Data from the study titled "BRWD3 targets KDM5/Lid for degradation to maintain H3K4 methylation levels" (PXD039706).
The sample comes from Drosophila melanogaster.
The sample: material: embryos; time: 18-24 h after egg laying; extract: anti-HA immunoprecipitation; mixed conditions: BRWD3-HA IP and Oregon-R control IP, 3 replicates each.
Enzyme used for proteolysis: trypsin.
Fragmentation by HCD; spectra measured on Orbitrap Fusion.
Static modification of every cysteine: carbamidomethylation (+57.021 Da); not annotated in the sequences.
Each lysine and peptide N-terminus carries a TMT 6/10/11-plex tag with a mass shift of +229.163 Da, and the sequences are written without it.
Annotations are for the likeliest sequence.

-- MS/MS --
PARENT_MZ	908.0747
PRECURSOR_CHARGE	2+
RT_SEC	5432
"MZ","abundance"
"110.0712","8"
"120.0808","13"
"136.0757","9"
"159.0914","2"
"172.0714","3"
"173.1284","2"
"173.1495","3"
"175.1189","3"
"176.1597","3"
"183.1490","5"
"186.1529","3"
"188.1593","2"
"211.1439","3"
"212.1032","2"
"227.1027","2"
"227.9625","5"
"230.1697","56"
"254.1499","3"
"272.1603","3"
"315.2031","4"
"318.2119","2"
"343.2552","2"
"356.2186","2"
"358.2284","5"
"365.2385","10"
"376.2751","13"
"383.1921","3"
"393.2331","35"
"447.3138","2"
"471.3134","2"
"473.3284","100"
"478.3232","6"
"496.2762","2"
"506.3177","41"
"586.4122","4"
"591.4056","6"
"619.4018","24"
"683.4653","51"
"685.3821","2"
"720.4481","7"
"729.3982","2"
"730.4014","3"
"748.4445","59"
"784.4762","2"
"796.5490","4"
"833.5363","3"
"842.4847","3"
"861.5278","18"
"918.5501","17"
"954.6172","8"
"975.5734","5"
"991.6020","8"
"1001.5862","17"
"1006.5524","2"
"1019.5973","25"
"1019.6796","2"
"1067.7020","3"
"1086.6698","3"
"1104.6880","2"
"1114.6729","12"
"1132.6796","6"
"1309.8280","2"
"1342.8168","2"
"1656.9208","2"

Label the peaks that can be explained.
y1 +K 376.2751
y2 +P 473.3284
y3 +L 586.4122
y4 +P 683.4653
y5 +I 796.5490
y7 +GT 954.6172
y8 +I 1067.7020
y10 +IE 1309.8280
b1 +Y 393.2331
b2 +L 506.3177
b3 +I 619.4018
b4 +E 748.4445
b5 +I 861.5278
b6 +G 918.5501
b7 +T 1019.5973
b8 +I 1132.6796
b10 +PL 1342.8168
b7-H2O 1001.5862
b8-H2O 1114.6729
a1 365.2385
a2 478.3232
a3 591.4056
a4 720.4481
a5 833.5363
a7 991.6020
a8 1104.6880
int IP-CO 183.1490
int IP 211.1439
int IGT-H2O 254.1499
int IGT 272.1603
int LIE 356.2186
imm(Y) 136.0757
tag ion 230.1697

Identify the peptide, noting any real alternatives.
YLIEIGTIPLPK (confidence 99%)

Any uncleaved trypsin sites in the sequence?
No missed cleavages.

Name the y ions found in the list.
y1, y2, y3, y4, y5, y7, y8 and y10.

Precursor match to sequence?
Calculated m/z 908.0734 implies an error of +1.4 ppm.